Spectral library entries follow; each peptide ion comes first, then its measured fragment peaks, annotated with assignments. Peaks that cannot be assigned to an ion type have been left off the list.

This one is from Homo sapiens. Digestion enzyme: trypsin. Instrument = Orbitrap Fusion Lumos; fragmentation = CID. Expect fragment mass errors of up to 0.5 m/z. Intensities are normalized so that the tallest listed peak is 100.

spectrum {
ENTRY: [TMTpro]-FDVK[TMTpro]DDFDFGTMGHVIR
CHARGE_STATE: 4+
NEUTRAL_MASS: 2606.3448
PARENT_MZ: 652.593
       No.  ProductMz  rel_int %        Ion
         1     288.13          3         y2
         2     387.22          6         y3
         3     388.26          2 y3 isotope
         4     435.84          4       y8²⁺
         5     452.13          2         b1
         6     500.39         13   y9-H2O²⁺
         7     509.35         25       y9²⁺
         8     524.26          7         y4
         9     549.89         27       b4²⁺
        10     567.06         14 y10²⁺ or b2
        11     581.23         25         y5
        12     582.31          8 y5 isotope
        13     607.48         16       b5²⁺
        14     640.17          2      y11²⁺
        15     664.80         34       b6²⁺
        16     712.26         11         y6
        17     713.28          5 y6 isotope
        18     738.25          9       b7²⁺
        19     741.17          8      b14³⁺
        20     774.11          8      b15³⁺
        21     796.06        100       b8²⁺
        22     852.34          3     y8-H2O
        23     853.53          2 y8-H2O isotope
        24     869.45         15       b9²⁺
        25     870.38         19         y8
        26     871.41          7 y8 isotope
        27     897.88         10      b10²⁺
        28     939.49         13  b11-H2O²⁺
        29     948.62         10      b11²⁺
        30    1017.45          4         y9
        31    1042.65          4      b13²⁺
}
Estimated probability: 99%